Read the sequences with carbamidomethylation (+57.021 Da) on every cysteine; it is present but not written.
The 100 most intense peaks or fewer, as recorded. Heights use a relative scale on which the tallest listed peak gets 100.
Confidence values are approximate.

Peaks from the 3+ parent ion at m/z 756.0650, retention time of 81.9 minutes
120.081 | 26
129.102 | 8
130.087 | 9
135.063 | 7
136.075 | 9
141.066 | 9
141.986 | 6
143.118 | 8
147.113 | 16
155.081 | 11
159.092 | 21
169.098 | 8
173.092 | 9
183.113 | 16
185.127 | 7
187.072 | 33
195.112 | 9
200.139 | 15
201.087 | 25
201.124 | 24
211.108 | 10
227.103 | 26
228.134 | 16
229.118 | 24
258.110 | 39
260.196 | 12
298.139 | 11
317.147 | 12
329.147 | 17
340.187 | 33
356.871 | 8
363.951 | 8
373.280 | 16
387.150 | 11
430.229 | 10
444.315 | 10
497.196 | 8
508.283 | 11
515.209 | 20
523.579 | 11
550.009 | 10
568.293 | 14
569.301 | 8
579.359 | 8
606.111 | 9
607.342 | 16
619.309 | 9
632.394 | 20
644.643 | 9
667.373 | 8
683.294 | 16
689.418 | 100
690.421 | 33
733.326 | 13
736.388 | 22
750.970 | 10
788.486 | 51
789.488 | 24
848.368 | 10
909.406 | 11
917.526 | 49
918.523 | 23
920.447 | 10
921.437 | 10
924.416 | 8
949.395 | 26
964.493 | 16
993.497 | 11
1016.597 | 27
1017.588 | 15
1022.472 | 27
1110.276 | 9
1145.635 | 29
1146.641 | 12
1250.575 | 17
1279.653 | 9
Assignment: GEAEQPAPELVEVEVGSTALLK
Estimated confidence: 0.99
Alternatives: none in contention
PTMs: none
Molecular formula: C99H164N24O36
Taxon: Homo sapiens
Measured neutral mass: 2265.173 Da
Cleavage: one end was not made by the enzyme
Assigned peaks: 129.102 y1-H2O; 130.087 y1-NH3; 147.113 y1; 155.081 int TA-H2O; 169.098 int PA; 173.092 int TA; 185.127 int AL; 187.072 b2; 201.087 int EA; 201.124 int VE-CO; 211.108 int VE-H2O; 227.103 int PE; 229.118 int VE; 258.110 b3; 260.196 y2; 298.139 int APE; 317.147 int GSTA; 329.147 int AEQ; 340.187 int PEL; 373.280 y3; 387.150 b4; 444.315 y4; 497.196 b5-H2O; 515.209 b5; 568.293 int PELVE; 569.301 int PELVE M+1; 607.342 int PAPELV; 632.394 y6; 683.294 b7; 689.418 y7; 690.421 y7 M+1; 788.486 y8; 789.488 y8 M+1; 909.406 b9; 917.526 y9; 918.523 y9 M+1; 1016.597 y10; 1022.472 b10; 1145.635 y11; 1146.641 y11 M+1; 1250.575 b12

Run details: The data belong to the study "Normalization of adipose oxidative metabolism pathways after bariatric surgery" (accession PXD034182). Species: Homo sapiens. Experimental condition: material: subcutaneous abdominal adipose tissue; clinical group: morbid obesity; time: baseline (at surgery). The digest was prepared with trypsin. Instrument used: Q Exactive HF. Fragmentation used: HCD.